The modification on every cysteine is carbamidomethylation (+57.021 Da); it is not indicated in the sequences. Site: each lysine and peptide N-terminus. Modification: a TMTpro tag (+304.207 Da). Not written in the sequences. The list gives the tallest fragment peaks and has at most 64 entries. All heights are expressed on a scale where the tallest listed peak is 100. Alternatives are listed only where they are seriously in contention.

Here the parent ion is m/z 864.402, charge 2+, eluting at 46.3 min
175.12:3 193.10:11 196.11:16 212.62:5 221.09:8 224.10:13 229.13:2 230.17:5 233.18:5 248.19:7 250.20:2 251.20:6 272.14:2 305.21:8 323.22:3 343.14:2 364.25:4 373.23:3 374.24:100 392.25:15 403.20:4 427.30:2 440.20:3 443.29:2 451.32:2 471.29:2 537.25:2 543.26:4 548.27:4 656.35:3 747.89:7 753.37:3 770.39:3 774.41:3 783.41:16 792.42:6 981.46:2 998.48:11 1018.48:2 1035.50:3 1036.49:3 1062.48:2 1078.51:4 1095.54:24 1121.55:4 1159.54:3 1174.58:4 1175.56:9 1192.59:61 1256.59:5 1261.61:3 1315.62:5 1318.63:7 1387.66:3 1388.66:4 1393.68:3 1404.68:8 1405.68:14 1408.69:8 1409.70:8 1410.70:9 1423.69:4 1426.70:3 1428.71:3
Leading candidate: S[Phospho]PPPMNLGM[Oxidation]NNR
Confidence: 0.55
Alternative assignments: S[Phospho]PPPM[Oxidation]NLGMNNR [0.35]
Protein match: Myocyte-specific enhancer factor 2C (Mef2c, Q8CFN5)
Assignments, taking the likeliest candidate:
y1+ 175.12
y2-NH3+ 272.14
tag ion 305.21
y3+ 403.20
b2-H3PO4+ 471.29
y5-CH4SO+ 543.26
y6-CH4SO+ 656.35
y7-CH4SO+ 770.39
y9-CH4SO+ 998.48
y9+ 1062.48
y10-CH4SO+ 1095.54
y10+ 1159.54
y11-CH4SO+ 1192.59
y11+ 1256.59

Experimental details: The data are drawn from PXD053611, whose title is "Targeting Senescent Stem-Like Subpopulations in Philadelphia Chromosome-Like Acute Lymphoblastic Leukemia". This one is from Mus musculus. Cells were lysed, digested, desalted and labelled with TMT16, then pooled. The pool was separated by high-pH HPLC into 40 fractions concatenated to 20. Phosphopeptides were enriched with TiO2 and analysed on a Q Exactive HF. Experimental condition: run type: fraction series; material: leukemia cells from xenograft; health: CRLF2-rearranged Ph-like B-cell acute lymphoblastic leukemia; treatment: ruxolitinib in vivo; extract: TiO2 phosphopeptide enrichment; mixed channels: ruxolitinib 0, 3, 7, 28, 56 days in two xenograft models; fraction: 17. Enzyme used for proteolysis: trypsin. MS instrument: Q Exactive HF | fragmentation: HCD.